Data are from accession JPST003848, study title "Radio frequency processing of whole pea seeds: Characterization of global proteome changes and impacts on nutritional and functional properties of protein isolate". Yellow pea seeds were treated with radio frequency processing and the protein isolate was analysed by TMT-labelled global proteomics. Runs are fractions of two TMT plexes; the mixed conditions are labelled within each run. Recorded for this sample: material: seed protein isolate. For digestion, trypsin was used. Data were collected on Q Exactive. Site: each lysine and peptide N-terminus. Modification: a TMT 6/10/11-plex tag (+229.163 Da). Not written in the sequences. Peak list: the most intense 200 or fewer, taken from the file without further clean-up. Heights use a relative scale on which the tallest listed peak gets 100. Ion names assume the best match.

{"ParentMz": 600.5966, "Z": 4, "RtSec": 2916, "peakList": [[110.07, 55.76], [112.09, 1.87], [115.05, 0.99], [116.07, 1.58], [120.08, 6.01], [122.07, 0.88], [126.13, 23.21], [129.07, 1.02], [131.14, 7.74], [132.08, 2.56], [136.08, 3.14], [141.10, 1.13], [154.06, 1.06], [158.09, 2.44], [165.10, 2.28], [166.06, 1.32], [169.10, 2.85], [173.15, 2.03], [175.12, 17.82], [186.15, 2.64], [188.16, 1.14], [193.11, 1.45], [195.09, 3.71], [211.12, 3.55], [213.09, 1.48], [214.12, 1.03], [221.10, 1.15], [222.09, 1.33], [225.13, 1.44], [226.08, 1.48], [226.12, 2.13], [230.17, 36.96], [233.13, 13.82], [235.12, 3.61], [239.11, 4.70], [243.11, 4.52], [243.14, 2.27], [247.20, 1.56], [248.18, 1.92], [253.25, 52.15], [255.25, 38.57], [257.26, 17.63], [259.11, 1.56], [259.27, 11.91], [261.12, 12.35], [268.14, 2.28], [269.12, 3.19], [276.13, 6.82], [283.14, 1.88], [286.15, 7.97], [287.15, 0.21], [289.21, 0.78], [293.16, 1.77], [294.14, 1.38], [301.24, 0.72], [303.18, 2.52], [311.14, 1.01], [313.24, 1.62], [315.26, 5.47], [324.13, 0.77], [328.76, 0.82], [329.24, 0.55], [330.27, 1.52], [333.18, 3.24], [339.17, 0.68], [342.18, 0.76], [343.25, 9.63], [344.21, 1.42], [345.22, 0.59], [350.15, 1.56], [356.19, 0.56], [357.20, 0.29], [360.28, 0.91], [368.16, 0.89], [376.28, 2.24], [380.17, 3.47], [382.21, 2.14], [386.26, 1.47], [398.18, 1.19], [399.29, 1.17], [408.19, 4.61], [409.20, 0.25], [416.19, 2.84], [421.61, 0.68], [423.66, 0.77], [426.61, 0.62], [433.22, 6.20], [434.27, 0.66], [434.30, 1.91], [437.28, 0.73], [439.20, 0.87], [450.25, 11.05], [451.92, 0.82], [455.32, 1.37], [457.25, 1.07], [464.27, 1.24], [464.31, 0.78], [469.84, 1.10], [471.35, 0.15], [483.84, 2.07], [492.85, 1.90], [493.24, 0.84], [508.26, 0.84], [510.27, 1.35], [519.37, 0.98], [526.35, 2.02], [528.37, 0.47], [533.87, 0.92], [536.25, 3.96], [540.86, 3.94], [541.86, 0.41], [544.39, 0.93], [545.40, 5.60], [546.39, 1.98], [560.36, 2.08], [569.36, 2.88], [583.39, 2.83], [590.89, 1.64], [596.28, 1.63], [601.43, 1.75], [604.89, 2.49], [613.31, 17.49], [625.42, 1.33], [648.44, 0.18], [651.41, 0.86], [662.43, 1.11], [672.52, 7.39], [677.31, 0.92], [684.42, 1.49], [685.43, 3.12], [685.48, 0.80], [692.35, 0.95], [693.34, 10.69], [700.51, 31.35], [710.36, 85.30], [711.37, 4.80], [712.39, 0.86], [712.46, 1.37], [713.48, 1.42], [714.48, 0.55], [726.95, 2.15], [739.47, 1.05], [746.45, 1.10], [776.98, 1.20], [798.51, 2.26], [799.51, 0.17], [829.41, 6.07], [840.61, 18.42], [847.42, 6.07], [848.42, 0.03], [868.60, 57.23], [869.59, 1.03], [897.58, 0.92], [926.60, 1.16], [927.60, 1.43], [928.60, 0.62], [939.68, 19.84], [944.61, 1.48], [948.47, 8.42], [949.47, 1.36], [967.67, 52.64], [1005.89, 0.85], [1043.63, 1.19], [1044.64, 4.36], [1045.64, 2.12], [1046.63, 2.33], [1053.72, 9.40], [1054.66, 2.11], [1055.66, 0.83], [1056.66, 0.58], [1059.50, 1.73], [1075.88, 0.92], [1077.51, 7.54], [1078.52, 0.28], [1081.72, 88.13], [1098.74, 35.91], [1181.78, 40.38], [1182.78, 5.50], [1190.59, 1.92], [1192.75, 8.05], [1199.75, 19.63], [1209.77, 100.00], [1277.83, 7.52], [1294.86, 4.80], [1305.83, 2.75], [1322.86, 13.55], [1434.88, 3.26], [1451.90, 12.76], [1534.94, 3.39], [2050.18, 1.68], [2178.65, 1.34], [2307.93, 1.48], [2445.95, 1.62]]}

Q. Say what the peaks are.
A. 110.07 = immonium H, 112.09 = immonium R-NH3, 120.08 = immonium F, 126.13 = reporter ion, 131.14 = reporter ion, 136.08 = immonium Y, 141.10 = PA-CO internal, 158.09 = y1-NH3, 169.10 = PA internal, 175.12 = y1, 211.12 = TH-CO internal, 214.12 = VN internal, 221.10 = TH-H2O internal, 230.17 = intact tag, 233.13 = PY-CO internal, 235.12 = HP internal, 239.11 = TH internal, 243.11 = NQ internal, 261.12 = PY internal, 276.13 = FQ internal, 283.14 = y6^3+, 286.15 = y2-NH3, 287.15 = y2-NH3 M+1, 303.18 = y2, 311.14 = YF internal, 315.26 = a1, 342.18 = VNQ internal, 343.25 = b1, 350.15 = ETH-H2O internal, 356.19 = NQI internal, 368.16 = ETH internal, 382.21 = PAVN internal, 398.18 = HPY internal, 399.29 = b3^2+, 408.19 = PYF internal, 409.20 = PYF internal M+1, 433.22 = y3-NH3, 439.20 = YFQ internal, 450.25 = y3, 455.32 = KP internal, 510.27 = PAVNQ internal, 526.35 = KPA internal, 536.25 = PYFQ internal, 596.28 = y4-NH3, 613.31 = y4, 672.52 = a2, 693.34 = y5-NH3, 700.51 = b2, 710.36 = y5, 711.37 = y5 M+1, 776.98 = b10^2+, 840.61 = a4, 847.42 = y6, 848.42 = y6 M+1, 868.60 = b4, 939.68 = a5, 948.47 = y7, 949.47 = y7 M+1, 967.67 = b5, 1053.72 = a6, 1059.50 = y8-H2O, 1077.51 = y8, 1078.52 = y8 M+1, 1081.72 = b6, 1181.78 = a7, 1182.78 = a7 M+1, 1190.59 = y9, 1192.75 = b7-NH3, 1209.77 = b7, 1294.86 = a8, 1305.83 = b8-NH3, 1322.86 = b8, 1434.88 = b9-NH3, 1451.90 = b9, 1534.94 = b10-H2O

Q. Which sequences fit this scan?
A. IKPAVNQIETHPYFQR
Reliability: 99%

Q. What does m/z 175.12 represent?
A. Identity of m/z 175.12: y1 - the last residue (R), charge 1+.